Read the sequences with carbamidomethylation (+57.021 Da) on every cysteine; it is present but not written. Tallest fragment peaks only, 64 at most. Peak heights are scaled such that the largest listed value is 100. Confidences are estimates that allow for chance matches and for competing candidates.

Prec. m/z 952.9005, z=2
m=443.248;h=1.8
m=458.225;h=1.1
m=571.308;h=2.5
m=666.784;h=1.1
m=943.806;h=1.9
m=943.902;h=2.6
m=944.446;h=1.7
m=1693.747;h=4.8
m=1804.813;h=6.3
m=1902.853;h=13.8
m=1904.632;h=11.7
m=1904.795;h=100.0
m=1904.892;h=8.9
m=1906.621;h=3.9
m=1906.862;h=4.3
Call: KEY[+79.9663]EEIMRDY[+79.9663]IQK
Assignment confidence: about even, 60%
Peak identities:
ion	m/z
parent-H2O++	943.90
parent	1904.80

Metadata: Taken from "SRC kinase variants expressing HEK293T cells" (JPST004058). The biological source of the sample is Homo sapiens. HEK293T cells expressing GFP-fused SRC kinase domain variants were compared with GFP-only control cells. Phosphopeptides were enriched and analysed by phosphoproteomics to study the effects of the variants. The digesting enzyme was trypsin.